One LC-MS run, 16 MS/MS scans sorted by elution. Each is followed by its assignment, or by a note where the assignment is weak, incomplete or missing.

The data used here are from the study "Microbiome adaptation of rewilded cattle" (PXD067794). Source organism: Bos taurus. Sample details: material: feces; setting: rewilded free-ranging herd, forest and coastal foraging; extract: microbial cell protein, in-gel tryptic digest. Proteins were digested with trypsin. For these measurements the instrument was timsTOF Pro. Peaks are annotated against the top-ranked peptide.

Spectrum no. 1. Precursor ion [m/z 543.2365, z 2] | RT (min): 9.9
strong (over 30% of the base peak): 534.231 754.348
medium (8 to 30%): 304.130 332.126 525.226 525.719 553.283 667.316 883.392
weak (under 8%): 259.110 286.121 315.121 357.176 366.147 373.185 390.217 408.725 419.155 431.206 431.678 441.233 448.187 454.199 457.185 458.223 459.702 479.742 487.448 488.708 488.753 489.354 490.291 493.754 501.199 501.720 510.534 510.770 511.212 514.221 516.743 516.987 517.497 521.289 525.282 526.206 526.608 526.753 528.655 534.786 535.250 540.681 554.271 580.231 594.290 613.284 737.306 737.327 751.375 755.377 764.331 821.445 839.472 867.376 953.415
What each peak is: p-H2O 2+ at 534.231, y6 at 754.348, y7 at 883.392, a2 at 304.130, y5 at 667.316, b2 at 332.126, y4 at 553.283, b3 at 419.155, y3-NH3 at 373.185, y6-NH3 at 737.327
Proposed peptides:
1) W[+15.9949]ESNYNTR (prob. 0.90)

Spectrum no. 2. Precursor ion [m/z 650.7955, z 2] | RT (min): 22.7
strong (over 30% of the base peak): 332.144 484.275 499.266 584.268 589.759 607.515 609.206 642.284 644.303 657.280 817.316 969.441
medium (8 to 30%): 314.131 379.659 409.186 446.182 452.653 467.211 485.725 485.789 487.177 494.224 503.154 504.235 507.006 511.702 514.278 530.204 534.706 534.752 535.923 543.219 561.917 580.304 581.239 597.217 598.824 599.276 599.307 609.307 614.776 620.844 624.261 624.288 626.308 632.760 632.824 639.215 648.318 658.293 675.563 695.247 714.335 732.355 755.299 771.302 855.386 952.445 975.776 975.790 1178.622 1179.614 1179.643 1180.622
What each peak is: b9 at 969.441, y3 at 332.144, b6 at 644.303, y6 at 657.280, y7 at 817.316, b5 at 484.275, p-NH3 2+ at 642.284, y4 at 446.182, y3-H2O at 314.131
Proposed peptides:
1) VVVGEC[+57.0215]PNNPES (prob. 0.70)

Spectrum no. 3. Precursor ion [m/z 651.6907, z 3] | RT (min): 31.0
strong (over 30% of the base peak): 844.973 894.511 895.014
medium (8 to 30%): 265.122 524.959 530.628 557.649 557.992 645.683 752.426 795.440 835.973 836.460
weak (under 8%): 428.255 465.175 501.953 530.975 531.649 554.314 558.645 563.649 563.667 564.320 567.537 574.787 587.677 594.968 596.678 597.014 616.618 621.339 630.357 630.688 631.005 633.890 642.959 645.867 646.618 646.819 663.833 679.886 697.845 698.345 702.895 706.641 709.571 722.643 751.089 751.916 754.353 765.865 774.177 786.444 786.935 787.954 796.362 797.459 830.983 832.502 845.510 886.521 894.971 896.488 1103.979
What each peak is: b17 2+ isotope at 895.014, b17 2+ at 894.511, b16 2+ at 844.973, y2 at 265.122, p-H2O 3+ at 645.683, b16-H2O 2+ at 835.973, b15 2+ at 795.440, b16-NH3 2+ at 836.460, p-CH4SO 3+ isotope at 630.688, p-CH4SO 3+ at 630.357, b15-H2O 2+ at 786.444, b14 2+ at 751.916, b15-NH3 2+ at 786.935, b8 2+ at 428.255
Proposed peptides:
1) TIDRLAGKPTHVNVSVVM[+15.9949] (prob. 0.35)

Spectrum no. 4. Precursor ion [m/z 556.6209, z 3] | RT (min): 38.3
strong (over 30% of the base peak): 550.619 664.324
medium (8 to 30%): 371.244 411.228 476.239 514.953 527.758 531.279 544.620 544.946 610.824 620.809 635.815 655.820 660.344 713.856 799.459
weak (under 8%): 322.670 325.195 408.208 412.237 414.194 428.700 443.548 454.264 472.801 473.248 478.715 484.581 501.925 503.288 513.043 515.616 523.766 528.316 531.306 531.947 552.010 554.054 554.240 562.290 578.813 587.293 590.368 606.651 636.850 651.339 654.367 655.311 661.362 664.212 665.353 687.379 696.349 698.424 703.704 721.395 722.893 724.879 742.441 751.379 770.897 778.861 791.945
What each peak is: p-H2O 3+ at 550.619, y11 2+ at 664.324, y12 2+ at 713.856, y10 2+ at 620.809, y8 2+ at 527.758, b4-NH3 at 411.228, y12 3+ at 476.239, y6 2+ at 414.194, b10 2+ at 562.290
Proposed peptides:
1) QLVSSVVQH[+15.9949]ELC[+57.0215]PR (prob. 0.25)
2) QLVSSVVQHELC[+57.0215]P[+15.9949]R (prob. 0.15)
Too few site-determining ions to place the modification firmly.

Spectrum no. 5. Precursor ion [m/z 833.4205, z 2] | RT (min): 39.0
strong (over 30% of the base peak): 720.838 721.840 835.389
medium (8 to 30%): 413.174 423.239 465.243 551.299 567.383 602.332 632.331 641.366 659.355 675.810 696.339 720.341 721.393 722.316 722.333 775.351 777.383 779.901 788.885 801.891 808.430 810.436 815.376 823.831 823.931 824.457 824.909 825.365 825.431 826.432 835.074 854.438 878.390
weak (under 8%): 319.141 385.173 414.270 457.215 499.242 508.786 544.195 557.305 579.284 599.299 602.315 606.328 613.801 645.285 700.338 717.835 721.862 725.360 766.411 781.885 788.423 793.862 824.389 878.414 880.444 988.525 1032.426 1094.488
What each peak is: y4 at 551.299, y3 at 423.239, y7 at 808.430, p-NH3 2+ at 824.909, y14 2+ at 720.341, y13-H2O 2+ at 675.810, y6 at 721.393
Proposed peptides:
1) LLAGSC[+57.0215]GQASGLQTFR (prob. 0.75)

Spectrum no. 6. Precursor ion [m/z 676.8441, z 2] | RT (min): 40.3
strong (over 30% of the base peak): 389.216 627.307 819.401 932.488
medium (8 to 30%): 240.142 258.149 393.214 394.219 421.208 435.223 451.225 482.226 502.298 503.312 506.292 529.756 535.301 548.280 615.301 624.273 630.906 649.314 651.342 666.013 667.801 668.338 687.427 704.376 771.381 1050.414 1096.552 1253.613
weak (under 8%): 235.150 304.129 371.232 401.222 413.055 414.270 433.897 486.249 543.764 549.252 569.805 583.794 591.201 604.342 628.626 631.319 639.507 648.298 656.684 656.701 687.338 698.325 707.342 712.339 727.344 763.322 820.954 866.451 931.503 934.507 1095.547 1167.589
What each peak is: y6 at 819.401, y7 at 932.488, y3 at 389.216, y10 2+ at 627.307, b4 at 421.208, y8 2+ at 548.280, y4 at 502.298, p-NH3 2+ at 668.338, y10 at 1253.613, y5 at 704.376, b3 at 258.149, a4 at 393.214, int SAYI at 435.223, b6 at 649.314, y8 isotope at 1096.552, y8 at 1095.547, y9 2+ at 583.794, y5-NH3 at 687.338, b6-H2O at 631.319
Proposed peptides:
1) VSAYIDW[+15.9949]INQK (prob. 0.90)

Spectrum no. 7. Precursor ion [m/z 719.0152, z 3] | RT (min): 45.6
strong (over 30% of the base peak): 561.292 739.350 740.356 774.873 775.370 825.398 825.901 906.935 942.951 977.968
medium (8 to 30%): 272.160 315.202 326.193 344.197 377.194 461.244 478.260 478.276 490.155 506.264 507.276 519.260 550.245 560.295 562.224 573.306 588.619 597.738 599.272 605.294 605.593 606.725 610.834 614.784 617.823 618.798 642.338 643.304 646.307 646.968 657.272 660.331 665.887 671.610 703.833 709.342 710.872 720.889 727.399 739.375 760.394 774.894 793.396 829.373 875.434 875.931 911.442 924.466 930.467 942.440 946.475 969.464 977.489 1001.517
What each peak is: y15 2+ isotope at 825.901, y16 2+ at 906.935, y18 2+ at 977.968, y15 2+ at 825.398, y14 2+ isotope at 775.370, y14 2+ at 774.873, y13 2+ at 739.350, y17 2+ at 942.440, b3 at 272.160, b5 at 506.264, y12 2+ at 703.833, y18-NH3 2+ at 969.464, y2 at 377.194, y15-CH4SO 2+ at 793.396, b7-H2O at 660.331
Proposed peptides:
1) SLAAYTAAC[+57.0215]QAAGM[+15.9949]AVKPW[+15.9949]R (prob. 0.30)

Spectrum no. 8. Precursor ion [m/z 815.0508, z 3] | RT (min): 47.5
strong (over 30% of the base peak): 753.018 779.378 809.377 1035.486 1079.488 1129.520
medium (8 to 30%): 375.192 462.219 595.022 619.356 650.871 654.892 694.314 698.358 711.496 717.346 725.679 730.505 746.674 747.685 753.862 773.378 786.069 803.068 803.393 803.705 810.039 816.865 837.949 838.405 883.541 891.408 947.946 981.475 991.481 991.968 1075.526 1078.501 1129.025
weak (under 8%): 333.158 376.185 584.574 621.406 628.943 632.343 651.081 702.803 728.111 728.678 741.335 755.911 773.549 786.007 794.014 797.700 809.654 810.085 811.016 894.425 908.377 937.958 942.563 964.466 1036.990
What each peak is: none
Proposed peptides: no confident match

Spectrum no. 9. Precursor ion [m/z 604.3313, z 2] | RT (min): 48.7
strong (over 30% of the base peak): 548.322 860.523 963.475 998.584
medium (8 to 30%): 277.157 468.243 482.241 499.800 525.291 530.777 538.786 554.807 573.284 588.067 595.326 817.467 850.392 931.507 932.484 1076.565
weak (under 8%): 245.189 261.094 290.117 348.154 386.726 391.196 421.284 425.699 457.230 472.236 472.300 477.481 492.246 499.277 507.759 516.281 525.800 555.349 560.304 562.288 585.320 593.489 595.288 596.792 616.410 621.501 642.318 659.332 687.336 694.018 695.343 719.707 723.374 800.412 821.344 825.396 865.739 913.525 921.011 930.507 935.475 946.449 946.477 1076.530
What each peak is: b8 at 963.475, y8 at 931.507, b7 at 850.392, b9 at 1076.565, b9 2+ at 538.786, b8 2+ at 482.241, b2 at 277.157, y7 at 817.467, p-H2O 2+ at 595.326, b8-NH3 at 946.449, y2 at 245.189, b3 at 391.196, b7 2+ at 425.699, b4 at 492.246, int DDLL at 457.230
Proposed peptides:
1) LYNTKDDLLL (prob. 0.99)

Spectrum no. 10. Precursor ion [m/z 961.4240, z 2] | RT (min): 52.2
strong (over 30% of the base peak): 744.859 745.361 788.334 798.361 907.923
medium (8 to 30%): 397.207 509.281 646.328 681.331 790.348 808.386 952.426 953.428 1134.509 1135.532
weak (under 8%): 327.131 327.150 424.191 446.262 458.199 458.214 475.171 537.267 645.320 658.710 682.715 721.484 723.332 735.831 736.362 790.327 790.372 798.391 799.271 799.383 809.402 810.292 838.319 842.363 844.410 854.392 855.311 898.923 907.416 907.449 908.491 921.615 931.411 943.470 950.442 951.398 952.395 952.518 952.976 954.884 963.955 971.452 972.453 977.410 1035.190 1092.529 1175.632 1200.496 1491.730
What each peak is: y14 2+ at 798.361, y7 at 788.334, b9 at 1134.509, b8-H2O at 953.428, int PLGE at 397.207, p-H2O 2+ at 952.426, b6 at 723.332, y8 isotope at 952.395, y8 at 951.398, int PLGETF at 645.320, b2 at 327.131, b3 at 424.191, b4 at 537.267, b8 at 971.452
Proposed peptides:
1) YYPLGETFYP[+15.9949]GPEC[+57.0215]GR (prob. 0.35)

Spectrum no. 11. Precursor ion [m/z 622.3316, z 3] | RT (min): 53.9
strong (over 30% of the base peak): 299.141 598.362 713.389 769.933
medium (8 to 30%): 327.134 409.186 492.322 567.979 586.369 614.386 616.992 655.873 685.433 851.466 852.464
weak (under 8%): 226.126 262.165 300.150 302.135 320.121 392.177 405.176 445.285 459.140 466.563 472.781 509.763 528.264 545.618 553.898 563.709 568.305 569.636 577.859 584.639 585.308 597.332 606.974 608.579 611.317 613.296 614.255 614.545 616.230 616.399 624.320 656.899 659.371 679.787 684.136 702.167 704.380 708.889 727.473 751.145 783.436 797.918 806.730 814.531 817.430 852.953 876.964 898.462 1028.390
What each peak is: y14 2+ at 769.933, y11 2+ at 598.362, y13 2+ at 713.389, a2 at 299.141, y12 2+ at 655.873, y15 2+ at 851.466, b2 at 327.134, y9 2+ at 492.322, y15 3+ at 567.979, y6 at 685.433, y5 at 586.369, y13-H2O 2+ at 704.380
Proposed peptides:
1) YYIDDPDGLKVNIIAR (prob. 0.99)

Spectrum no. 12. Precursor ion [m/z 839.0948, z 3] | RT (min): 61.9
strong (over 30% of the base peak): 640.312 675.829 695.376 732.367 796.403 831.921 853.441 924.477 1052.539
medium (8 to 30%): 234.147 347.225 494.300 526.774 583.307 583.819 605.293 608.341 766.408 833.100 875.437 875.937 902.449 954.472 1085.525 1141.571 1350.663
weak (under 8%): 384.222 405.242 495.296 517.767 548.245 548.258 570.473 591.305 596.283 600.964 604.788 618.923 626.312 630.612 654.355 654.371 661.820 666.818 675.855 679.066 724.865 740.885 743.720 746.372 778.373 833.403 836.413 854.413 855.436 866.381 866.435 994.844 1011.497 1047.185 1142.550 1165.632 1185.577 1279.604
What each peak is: none
Proposed peptides: unidentified

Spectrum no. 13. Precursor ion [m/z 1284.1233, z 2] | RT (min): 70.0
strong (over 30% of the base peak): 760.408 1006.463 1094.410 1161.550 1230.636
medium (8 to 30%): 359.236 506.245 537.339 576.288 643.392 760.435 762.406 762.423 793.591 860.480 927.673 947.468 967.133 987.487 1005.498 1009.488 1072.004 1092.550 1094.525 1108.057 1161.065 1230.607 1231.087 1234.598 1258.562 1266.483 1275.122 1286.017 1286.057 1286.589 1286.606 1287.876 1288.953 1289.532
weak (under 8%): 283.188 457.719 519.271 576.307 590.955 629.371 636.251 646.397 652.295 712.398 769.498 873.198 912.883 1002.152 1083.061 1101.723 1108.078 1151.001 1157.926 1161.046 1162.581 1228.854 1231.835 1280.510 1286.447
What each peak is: none
Proposed peptides: unknown

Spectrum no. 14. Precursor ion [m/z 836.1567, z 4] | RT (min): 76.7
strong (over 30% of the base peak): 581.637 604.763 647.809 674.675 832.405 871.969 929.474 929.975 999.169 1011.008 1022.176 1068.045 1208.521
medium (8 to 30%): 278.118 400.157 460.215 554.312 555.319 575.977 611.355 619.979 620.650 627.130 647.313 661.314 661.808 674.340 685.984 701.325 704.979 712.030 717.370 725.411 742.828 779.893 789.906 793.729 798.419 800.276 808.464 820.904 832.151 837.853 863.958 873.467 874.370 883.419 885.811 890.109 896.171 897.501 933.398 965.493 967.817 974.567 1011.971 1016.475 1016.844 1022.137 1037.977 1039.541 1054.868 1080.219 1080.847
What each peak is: y17 2+ at 1011.008, y26 3+ at 1022.176, y16 2+ isotope at 929.975, b10 2+ at 604.763, y15 3+ at 581.637, y16 2+ at 929.474, y15 2+ at 871.969, b10 at 1208.521, b12 2+ at 742.828, b2 at 278.118, y14 2+ at 798.419, b11 2+ at 661.314, y17 3+ at 674.340, y16 3+ at 619.979, y14-NH3 2+ at 789.906, y7 at 808.464, y18 3+ at 712.030, y10 2+ at 554.312
Proposed peptides:
1) NYATYHTLDEIYDFM[+15.9949]DLLVAEHPQLVSK (prob. 0.90)

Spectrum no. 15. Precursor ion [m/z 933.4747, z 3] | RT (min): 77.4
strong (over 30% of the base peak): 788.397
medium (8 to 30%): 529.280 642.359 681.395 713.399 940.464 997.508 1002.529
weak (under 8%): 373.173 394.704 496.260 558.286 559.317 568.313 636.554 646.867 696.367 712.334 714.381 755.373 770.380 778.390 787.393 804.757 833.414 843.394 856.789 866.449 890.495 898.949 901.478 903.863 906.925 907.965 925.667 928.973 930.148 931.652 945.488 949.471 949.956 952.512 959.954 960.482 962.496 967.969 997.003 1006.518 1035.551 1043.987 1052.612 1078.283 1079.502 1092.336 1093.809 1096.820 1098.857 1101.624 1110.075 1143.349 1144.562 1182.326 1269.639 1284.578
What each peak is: y7 at 788.397, y9 at 1002.529, b6 at 642.359, b5 at 529.280, b7 at 713.399, y7-H2O at 770.380, y15 2+ at 833.414, b7-NH3 at 696.367, y7 2+ at 394.704, y8 at 901.478
Proposed peptides:
1) NFPAVLAGSLYTM[+15.9949]SSQLTLP[+15.9949]ASLC[+57.0215]PK (prob. 0.15)
2) NFPAVLAGSLYTM[+15.9949]SSQLTLPASLC[+57.0215]P[+15.9949]K (prob. 0.15)
Too few site-determining ions to place the modification firmly.

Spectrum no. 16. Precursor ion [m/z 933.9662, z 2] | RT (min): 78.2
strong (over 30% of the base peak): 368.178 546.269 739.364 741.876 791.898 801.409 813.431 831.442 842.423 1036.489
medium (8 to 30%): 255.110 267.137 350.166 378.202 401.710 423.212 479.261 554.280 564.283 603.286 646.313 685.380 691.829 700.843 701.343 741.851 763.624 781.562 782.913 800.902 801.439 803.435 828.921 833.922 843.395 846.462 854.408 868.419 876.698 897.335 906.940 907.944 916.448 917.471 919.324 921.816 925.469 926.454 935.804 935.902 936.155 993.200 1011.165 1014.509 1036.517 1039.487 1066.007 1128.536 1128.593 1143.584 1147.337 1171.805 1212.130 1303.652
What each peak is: b7 at 831.442, y3 at 368.178, y10 at 1036.489, b4-H2O at 546.269, b7-H2O at 813.431, y7 at 739.364, y2 at 267.137, p-NH3 2+ at 925.469, b4 at 564.283, y5 at 554.280, b3 at 378.202, y3-H2O at 350.166, y13 at 1303.652, b5-H2O at 603.286, b10 at 1128.593
Proposed peptides:
1) YLTWGPLPEAGQSVTTF (prob. 0.90)